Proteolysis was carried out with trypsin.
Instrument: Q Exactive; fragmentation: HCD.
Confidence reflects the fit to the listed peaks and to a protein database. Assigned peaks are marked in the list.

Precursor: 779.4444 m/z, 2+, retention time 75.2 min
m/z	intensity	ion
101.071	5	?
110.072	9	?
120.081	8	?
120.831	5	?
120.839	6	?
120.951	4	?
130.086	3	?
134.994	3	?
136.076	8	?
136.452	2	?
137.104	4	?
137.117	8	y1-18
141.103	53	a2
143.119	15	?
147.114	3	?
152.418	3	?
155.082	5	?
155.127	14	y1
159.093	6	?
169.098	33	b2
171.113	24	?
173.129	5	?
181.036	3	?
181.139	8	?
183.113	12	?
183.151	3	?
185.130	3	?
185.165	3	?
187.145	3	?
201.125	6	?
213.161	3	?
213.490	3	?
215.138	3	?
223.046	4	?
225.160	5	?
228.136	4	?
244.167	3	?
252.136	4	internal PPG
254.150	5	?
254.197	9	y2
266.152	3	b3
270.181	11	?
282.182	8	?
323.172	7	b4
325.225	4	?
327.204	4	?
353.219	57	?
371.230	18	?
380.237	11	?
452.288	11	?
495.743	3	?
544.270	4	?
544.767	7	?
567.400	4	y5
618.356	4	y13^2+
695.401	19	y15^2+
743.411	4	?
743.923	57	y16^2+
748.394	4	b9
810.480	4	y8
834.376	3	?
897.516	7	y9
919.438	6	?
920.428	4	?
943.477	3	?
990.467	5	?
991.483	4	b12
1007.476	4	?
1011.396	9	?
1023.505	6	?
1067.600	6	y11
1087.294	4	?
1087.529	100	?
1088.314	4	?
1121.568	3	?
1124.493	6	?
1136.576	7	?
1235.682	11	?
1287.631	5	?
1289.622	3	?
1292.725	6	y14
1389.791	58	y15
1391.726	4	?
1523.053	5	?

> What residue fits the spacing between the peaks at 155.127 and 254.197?
The gap amounts to 99.070; the matching residue is valine (V) at residue mass 99.068.

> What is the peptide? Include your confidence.
APPGPAGLSGGESLLVK[+8.0142] [confident, 99%]